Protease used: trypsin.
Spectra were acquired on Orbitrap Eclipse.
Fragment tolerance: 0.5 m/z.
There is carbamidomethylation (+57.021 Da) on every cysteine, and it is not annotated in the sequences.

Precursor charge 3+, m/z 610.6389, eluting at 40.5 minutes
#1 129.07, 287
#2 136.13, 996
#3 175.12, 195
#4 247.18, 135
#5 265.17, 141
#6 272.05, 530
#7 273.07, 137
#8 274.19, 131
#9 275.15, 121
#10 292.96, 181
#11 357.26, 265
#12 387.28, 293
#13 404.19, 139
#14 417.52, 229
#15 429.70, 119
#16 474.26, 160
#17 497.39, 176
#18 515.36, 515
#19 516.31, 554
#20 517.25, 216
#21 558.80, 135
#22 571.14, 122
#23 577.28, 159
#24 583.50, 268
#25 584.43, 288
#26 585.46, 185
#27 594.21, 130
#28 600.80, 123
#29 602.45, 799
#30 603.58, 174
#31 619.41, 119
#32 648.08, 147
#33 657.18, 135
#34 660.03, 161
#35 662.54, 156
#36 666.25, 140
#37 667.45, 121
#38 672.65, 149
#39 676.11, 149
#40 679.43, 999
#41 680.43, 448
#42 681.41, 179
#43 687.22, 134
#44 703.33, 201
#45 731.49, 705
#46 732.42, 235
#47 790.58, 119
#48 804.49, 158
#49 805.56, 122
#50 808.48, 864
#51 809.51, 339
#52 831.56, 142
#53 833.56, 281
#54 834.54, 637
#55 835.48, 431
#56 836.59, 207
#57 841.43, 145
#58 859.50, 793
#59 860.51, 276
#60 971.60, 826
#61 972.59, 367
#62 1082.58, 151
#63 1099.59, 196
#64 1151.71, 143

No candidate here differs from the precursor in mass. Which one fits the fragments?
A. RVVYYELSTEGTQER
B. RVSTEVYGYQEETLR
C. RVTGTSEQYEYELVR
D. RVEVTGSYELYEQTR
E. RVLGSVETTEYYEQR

The peptide is RVTGTSEQYEYELVR (C). Ion types: b and y; matched: 4 for A, 5 for B, 15 for C, 6 for D and 3 for E.

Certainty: confident
What each peak is: imm Y = 136.13 | y1 = 175.12 | b3 = 357.26 | y3 = 387.28 | b5-H2O = 497.39 | b5 = 515.36 | y4 = 516.31 | y4 isotope = 517.25 | b6-H2O = 584.43 | b6 = 602.45 | b6 isotope = 603.58 | y5 = 679.43 | y5 isotope = 680.43 | b7 = 731.49 | b7 isotope = 732.42 | y6 = 808.48 | y6 isotope = 809.51 | b8-H2O = 841.43 | b8 = 859.50 | b8 isotope = 860.51 | y7 = 971.60 | y7 isotope = 972.59 | y8-NH3 = 1082.58 | y8 = 1099.59 | b10 = 1151.71